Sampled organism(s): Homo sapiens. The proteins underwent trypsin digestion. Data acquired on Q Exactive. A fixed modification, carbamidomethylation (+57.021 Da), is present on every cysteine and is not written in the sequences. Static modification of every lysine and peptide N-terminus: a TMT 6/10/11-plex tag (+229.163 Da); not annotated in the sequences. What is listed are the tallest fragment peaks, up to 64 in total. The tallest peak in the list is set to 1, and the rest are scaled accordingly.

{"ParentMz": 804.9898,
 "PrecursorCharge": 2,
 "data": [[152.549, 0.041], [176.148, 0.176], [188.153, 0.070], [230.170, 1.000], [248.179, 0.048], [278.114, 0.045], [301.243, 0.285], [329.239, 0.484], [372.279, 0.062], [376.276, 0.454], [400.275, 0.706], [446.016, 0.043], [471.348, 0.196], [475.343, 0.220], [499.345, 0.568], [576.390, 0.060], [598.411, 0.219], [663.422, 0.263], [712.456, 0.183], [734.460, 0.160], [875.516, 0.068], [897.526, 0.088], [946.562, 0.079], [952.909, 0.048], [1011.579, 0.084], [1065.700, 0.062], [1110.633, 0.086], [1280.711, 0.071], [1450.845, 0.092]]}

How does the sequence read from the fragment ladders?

With a charge of 2+, the precursor at m/z 804.9898 amounts to 1607.965 Da as a neutral molecule.

In the y series, reading runs from the C-terminus and begins at water plus a proton (19.018):
y1 376.276: +357.258 = K(+229.16)
y2 475.343: +99.067 = V
y3 576.390: +101.047 = T
y4 663.422: +87.032 = S
y5 734.460: +71.038 = A
y6 897.526: +163.066 = Y
y7 1011.579: +114.053 = N
y8 1110.633: +99.054 = V
Last y ion to MH+: 498.34 = a gap that may be L/I + R, after taking off the terminal +229.16 (this step gives no order)

b series, read from the N-terminus, beginning at a proton (1.007):
b1 329.239: +328.232 = V with the terminal +229.16
b2 400.275: +71.036 = A
b3 499.345: +99.070 = V
b4 598.411: +99.066 = V
b5 712.456: +114.045 = N
b6 875.516: +163.060 = Y
b7 946.562: +71.046 = A

Sequence matched: VAVVNYASTVK (theoretical mass 1607.965 Da).

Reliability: 0.99
Fragment assignments: tag ion 230.170, int NY 278.114, a(1) 301.243, b(1) 329.239, a(2) 372.279, y(1) 376.276, b(2) 400.275, a(3) 471.348, y(2) 475.343, b(3) 499.345, y(3) 576.390, b(4) 598.411, y(4) 663.422, b(5) 712.456, y(5) 734.460, b(6) 875.516, y(6) 897.526, b(7) 946.562, y(7) 1011.579, y(8) 1110.633